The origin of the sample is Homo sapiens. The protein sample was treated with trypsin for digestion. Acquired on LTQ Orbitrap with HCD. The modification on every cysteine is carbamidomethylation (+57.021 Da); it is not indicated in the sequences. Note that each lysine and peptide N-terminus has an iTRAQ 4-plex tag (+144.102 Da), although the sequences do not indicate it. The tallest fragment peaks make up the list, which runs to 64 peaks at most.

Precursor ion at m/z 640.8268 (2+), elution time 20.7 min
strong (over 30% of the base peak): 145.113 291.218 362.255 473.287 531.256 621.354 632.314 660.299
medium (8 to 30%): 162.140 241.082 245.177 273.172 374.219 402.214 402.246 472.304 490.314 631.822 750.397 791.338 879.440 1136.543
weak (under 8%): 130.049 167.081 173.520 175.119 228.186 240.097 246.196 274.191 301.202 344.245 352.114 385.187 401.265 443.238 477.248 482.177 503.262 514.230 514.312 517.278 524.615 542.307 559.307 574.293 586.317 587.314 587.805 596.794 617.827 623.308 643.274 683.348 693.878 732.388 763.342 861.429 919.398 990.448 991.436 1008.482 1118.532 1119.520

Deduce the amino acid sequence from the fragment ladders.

The precursor at m/z 640.8268, charge 2+, has a neutral mass of 1279.639 Da.

From the C-terminus, the y series, with water plus one proton (19.018) as its origin:
y1 291.218: +272.200 = K(+144.10)
y2 362.255: +71.037 = A
y3 490.314: +128.059 = Q
y4 621.354: +131.040 = M
y5 750.397: +129.043 = E
y6 879.440: +129.043 = E
y7 1008.482: +129.042 = E
End of the y ladder to MH+: 272.16 = Q with the terminal +144.10

b series read N-terminus first; origin at a proton (1.007):
b1 273.172: +272.165 = Q with the terminal +144.10
b2 402.214: +129.042 = E
b3 531.256: +129.042 = E
b4 660.299: +129.043 = E
b5 791.338: +131.039 = M
b6 919.398: +128.060 = Q
b7 990.448: +71.050 = A
Remainder from the last b ion to MH+ minus water: 272.19 = K(+144.10)

Peptide matched to the spectrum: QEEEMQAK, computed mass 1279.632 Da.

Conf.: fairly confident, 90%
Peak annotations: 245.177 (a1+), 273.172 (b1+), 274.191 (y1-NH3+), 291.218 (y1+), 344.245 (y2-H2O+), 362.255 (y2+), 374.219 (a2+), 385.187 (b2-NH3+), 402.214 (b2+), 472.304 (y3-H2O+), 473.287 (y3-NH3+), 490.314 (y3+), 503.262 (a3+), 514.230 (b3-NH3+), 531.256 (b3+), 621.354 (y4+), 631.822 (precursor-H2O++), 632.314 (precursor-NH3++), 643.274 (b4-NH3+), 660.299 (b4+), 732.388 (y5-H2O+), 750.397 (y5+), 763.342 (a5+), 791.338 (b5+), 861.429 (y6-H2O+), 879.440 (y6+), 919.398 (b6+), 990.448 (b7+), 1008.482 (y7+)